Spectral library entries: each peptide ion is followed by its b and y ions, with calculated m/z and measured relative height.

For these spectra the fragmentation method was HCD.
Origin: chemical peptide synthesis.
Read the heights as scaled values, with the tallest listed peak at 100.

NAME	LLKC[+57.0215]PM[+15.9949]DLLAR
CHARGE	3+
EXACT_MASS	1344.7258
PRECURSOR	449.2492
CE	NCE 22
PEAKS
175.119;0.69% y(1)
227.175;8.92% b(2)
236.666;0.26% y(4)++
246.156;1.62% y(2)
306.681;0.50% b(5)++
355.270;0.13% b(3)
359.240;5.96% y(3)
367.697;0.14% y(6)++
380.198;2.15% b(6)++
416.223;2.51% y(7)++
437.712;2.09% b(7)++
472.324;3.02% y(4)
494.254;0.95% b(8)++
496.239;6.19% y(8)++
515.301;0.98% b(4)
550.796;0.17% b(9)++
560.286;100.00% y(9)++
587.351;5.80% y(5)
616.828;45.14% y(10)++
734.387;0.38% y(6)
831.439;5.02% y(7)
874.416;0.86% b(7)
987.500;0.19% b(8)
991.470;2.59% y(8)
END

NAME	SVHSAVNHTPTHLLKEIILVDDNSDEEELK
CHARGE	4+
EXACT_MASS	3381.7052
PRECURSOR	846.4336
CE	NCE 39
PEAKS
147.113;74.41% y(1)
187.108;39.11% b(2)
260.197;62.01% y(2)
324.166;100.00% y(5)++
324.167;100.00% b(3)
389.239;20.97% y(3)
411.199;40.04% b(4)
416.707;44.78% b(8)++
467.230;25.39% b(9)++
482.236;40.21% b(5)
518.282;25.66% y(4)
581.304;31.49% b(6)
634.810;60.30% b(12)++
647.325;52.39% y(5)
691.352;55.13% b(13)++
695.347;54.20% b(7)
747.894;27.76% b(14)++
762.352;30.64% y(6)
832.406;23.25% b(8)
849.384;40.11% y(7)
933.454;22.12% b(9)
963.427;31.91% y(8)
1193.480;56.25% y(10)
1292.549;37.11% y(11)
1405.633;20.47% y(12)
END

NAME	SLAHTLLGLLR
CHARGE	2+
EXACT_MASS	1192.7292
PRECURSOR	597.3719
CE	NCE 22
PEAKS
175.119;11.79% y(1)
201.123;18.24% b(2)
272.160;8.68% b(3)
288.203;7.29% y(2)
401.287;4.71% y(3)
409.219;43.16% b(4)
458.309;33.72% y(4)
461.795;98.63% y(8)++
497.314;100.00% y(9)++
510.267;24.33% b(5)
553.856;6.60% y(10)++
571.393;30.49% y(5)
623.351;17.74% b(6)
684.477;33.64% y(6)
736.435;20.09% b(7)
785.524;59.08% y(7)
793.457;4.43% b(8)
906.541;6.00% b(9)
922.583;16.11% y(8)
993.620;15.70% y(9)
1019.625;7.30% b(10)
END

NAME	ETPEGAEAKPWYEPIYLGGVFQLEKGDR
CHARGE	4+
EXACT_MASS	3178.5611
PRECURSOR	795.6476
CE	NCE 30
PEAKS
159.092;2.98% y(4)+++
175.119;22.88% y(1)
231.098;23.95% b(2)
347.167;12.79% y(3)
475.262;17.68% y(4)
496.762;16.52% y(8)++
546.296;3.79% y(9)++
564.642;23.63% y(15)+++
574.807;10.19% y(10)++
603.317;63.67% y(11)++
604.305;24.77% y(5)
659.859;32.03% y(12)++
717.389;16.30% y(6)
741.391;67.43% y(13)++
756.388;14.94% y(19)+++
797.933;10.17% y(14)++
799.086;6.41% y(20)+++
845.448;16.96% y(7)
846.459;100.00% y(15)++
865.780;4.29% y(22)+++
889.459;6.38% y(23)+++
908.466;27.34% y(24)+++
910.981;11.17% y(16)++
951.480;14.38% y(25)+++
983.831;21.59% y(26)+++
992.512;37.82% y(17)++
992.516;37.82% y(8)
1085.552;4.08% y(18)++
1091.584;3.88% y(9)
1134.078;31.42% y(19)++
1205.627;33.84% y(11)
1318.711;11.16% y(12)
1481.775;7.98% y(13)
1691.911;5.16% y(15)
END

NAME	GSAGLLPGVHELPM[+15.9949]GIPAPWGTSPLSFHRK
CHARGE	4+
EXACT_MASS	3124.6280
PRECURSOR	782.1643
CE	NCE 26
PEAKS
145.061;5.89% b(2)
147.113;1.81% y(1)
216.098;3.43% b(3)
273.119;15.58% b(4)
303.214;2.64% y(2)
386.203;30.96% b(5)
440.273;6.10% y(3)
442.759;3.48% y(7)++
471.586;2.79% y(12)+++
486.275;1.72% y(8)++
499.287;22.95% b(6)
509.769;1.08% b(11)++
527.616;4.89% y(14)+++
536.799;1.30% y(9)++
565.309;5.56% y(10)++
565.311;5.56% y(15)+++
566.311;1.70% b(12)++
587.341;2.47% y(4)
633.330;19.79% y(17)+++
658.349;3.04% y(11)++
665.680;17.18% y(18)+++
674.373;3.72% y(5)
706.875;54.05% y(12)++
716.866;5.35% b(15)++
742.394;4.51% y(13)++
773.408;12.15% b(16)++
790.920;85.94% y(14)++
792.076;4.66% y(21)+++
844.106;2.85% y(23)+++
847.462;2.15% y(15)++
875.973;4.27% y(16)++
876.457;100.00% y(24)+++
884.510;11.25% y(7)
914.151;28.74% y(25)+++
949.491;4.16% y(17)++
951.846;6.08% y(26)+++
970.853;10.46% y(27)+++
971.542;23.55% y(8)
994.532;2.87% y(28)+++
998.017;16.65% y(18)++
999.019;16.71% b(20)++
1023.543;3.62% y(29)+++
1054.559;2.88% y(19)++
1072.590;2.60% y(9)
1119.080;3.93% y(20)++
1129.611;6.96% y(10)
1131.616;8.50% b(12)
1187.610;2.57% y(21)++
1315.691;2.51% y(11)
1412.743;8.36% y(12)
1580.833;6.00% y(14)
END

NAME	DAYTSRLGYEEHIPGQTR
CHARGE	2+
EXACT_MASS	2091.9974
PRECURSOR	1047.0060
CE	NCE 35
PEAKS
175.119;36.65% y(1)
187.071;2.79% b(2)
276.167;8.91% y(2)
350.135;8.80% b(3)
404.225;2.83% y(3)
451.182;6.51% b(4)
461.247;5.61% y(4)
558.299;100.00% y(5)
643.810;1.75% y(11)++
671.383;14.25% y(6)
694.315;12.00% b(6)
711.818;9.13% b(12)++
768.360;1.55% b(13)++
778.402;4.38% y(13)++
807.400;2.88% b(7)
808.442;29.98% y(7)
821.918;4.20% y(14)++
864.421;3.24% b(8)
872.442;4.00% y(15)++
937.485;18.19% y(8)
953.974;1.85% y(16)++
989.492;81.49% y(17)++
1027.484;1.58% b(9)
1066.528;5.42% y(9)
1156.527;8.69% b(10)
1229.591;2.64% y(10)
1285.570;9.12% b(11)
1286.612;14.31% y(11)
1399.696;4.50% y(12)
1422.628;4.52% b(12)
1535.713;3.11% b(13)
END

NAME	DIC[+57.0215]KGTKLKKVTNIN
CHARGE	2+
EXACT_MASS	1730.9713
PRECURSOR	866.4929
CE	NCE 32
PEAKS
133.061;6.09% y(1)
229.118;13.11% b(2)
246.145;15.77% y(2)
389.149;23.17% b(3)
574.265;9.72% b(5)
636.379;14.22% b(11)++
672.422;16.04% y(12)++
675.313;7.07% b(6)
686.903;16.19% b(12)++
688.399;17.75% y(6)
743.924;48.22% b(13)++
752.437;13.75% y(13)++
800.466;100.00% b(14)++
803.408;12.27% b(7)
808.979;10.14% y(14)++
816.494;9.97% y(7)
916.492;18.27% b(8)
929.578;8.61% y(8)
1044.587;14.54% b(9)
1215.742;15.32% y(11)
1271.750;10.68% b(11)
END

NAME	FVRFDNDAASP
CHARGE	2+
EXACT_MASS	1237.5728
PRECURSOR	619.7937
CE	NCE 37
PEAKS
116.071;100.00% y(1)
203.103;47.46% y(2)
247.144;4.29% b(2)
274.140;0.61% y(3)
333.174;0.55% b(5)++
390.195;1.23% b(6)++
403.245;6.46% b(3)
447.709;16.38% b(7)++
483.227;2.11% b(8)++
550.314;1.07% b(4)
665.341;17.66% b(5)
779.383;5.40% b(6)
894.410;66.02% b(7)
965.448;22.96% b(8)
992.443;0.89% y(9)
1036.485;16.16% b(9)
1123.517;7.95% b(10)
END

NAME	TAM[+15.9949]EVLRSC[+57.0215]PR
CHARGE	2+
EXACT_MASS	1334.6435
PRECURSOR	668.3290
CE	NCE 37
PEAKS
173.092;81.45% b(2)
175.119;100.00% y(1)
272.172;27.81% y(2)
320.127;11.69% b(3)
394.713;14.70% y(6)++
432.202;20.43% y(3)
444.248;51.76% y(7)++
449.170;13.48% b(4)
508.769;21.96% y(8)++
519.234;47.83% y(4)
661.323;23.05% b(6)
1064.486;6.57% b(9)
END

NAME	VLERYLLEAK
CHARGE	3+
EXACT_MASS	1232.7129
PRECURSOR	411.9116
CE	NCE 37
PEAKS
147.113;100.00% y(1)
213.160;9.72% b(2)
218.150;85.94% y(2)
347.193;7.32% y(3)
446.766;4.25% y(7)++
460.277;10.16% y(4)
498.303;12.26% b(4)
511.287;8.19% y(8)++
567.830;9.99% y(9)++
573.361;3.45% y(5)
661.367;3.39% b(5)
736.424;3.73% y(6)
774.451;5.95% b(6)
892.525;2.46% y(7)
1021.568;1.96% y(8)
END

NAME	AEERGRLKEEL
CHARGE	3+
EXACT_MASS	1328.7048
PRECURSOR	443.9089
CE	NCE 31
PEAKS
132.102;64.89% y(1)
201.087;15.67% b(2)
261.145;2.94% y(2)
350.180;13.16% b(6)++
470.770;41.58% b(8)++
500.799;26.64% y(8)++
535.291;46.58% b(9)++
565.320;26.95% y(9)++
599.812;100.00% b(10)++
629.841;10.52% y(10)++
END

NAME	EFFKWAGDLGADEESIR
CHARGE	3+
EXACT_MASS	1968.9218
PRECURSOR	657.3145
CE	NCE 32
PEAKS
175.119;36.43% y(1)
277.118;10.86% b(2)
288.203;8.55% y(2)
375.235;30.32% y(3)
424.187;3.14% b(3)
495.249;3.28% y(9)++
504.278;50.44% y(4)
547.769;2.86% b(9)++
552.282;5.04% b(4)
633.320;57.23% y(5)
738.361;5.22% b(5)
748.347;93.55% y(6)
809.398;6.64% b(6)
819.384;36.91% y(7)
847.413;7.13% y(15)++
866.420;3.31% b(7)
876.406;100.00% y(8)
981.446;18.37% b(8)
989.490;5.84% y(9)
1151.552;3.06% b(10)
1161.538;5.80% y(11)
1232.575;2.69% y(12)
1418.655;4.47% y(13)
END